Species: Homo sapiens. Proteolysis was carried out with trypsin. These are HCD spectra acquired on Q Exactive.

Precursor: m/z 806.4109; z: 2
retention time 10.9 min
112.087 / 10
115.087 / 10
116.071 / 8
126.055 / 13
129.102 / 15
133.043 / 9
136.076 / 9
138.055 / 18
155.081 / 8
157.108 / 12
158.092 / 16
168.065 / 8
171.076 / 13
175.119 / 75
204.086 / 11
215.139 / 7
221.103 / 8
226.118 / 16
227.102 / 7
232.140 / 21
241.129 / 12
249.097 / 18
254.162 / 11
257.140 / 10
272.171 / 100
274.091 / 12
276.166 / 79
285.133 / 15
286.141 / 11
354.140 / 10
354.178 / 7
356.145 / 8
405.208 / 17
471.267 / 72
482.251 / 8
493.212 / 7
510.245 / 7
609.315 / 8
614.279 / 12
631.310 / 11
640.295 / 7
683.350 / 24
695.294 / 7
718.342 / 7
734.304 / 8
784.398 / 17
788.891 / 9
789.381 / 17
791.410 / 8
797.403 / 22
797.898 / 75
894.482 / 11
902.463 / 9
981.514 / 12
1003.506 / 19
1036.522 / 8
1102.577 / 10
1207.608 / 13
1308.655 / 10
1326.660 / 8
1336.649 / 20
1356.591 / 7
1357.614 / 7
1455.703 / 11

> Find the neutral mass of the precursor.
1610.807 Da, calculated as (m/z − 1.00728) × 2.

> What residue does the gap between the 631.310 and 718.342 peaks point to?
Gap of 87.032 observed, consistent with residue mass 87.032 for serine (S).

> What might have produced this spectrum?
1) RESHVTLASPEETR (99%)

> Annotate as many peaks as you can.
y1 at 175.119, y2 at 276.166, y3 at 405.208, y5 at 631.310, y6 at 718.342, y7 at 789.381, y8 at 902.463, y9 at 1003.506, y10 at 1102.577, y12 at 1326.660, y13 at 1455.703, b4 at 510.245, b5 at 609.315, b8 at 894.482, b9 at 981.514, b11 at 1207.608, b12 at 1336.649, y1-H2O at 157.108, y1-NH3 at 158.092, y5-NH3 at 614.279, y12-H2O at 1308.655, b4-NH3 at 493.212, b9-H2O++ at 482.251, p-H2O++ at 797.403, p-NH3++ at 797.898, internal-TL at 215.139, internal-PE at 227.102, internal-ESH at 354.140, internal-PEE at 356.145, imm R-NH3 at 112.087

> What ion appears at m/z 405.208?
The peak at m/z 405.208 is assigned to y3, which represents the last 3 residues (ETR), charge 1+.

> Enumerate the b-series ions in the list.
b4, b5, b8, b9, b11 and b12.

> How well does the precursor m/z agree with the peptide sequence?
Theory gives m/z 806.4079; the error is then +3.7 ppm.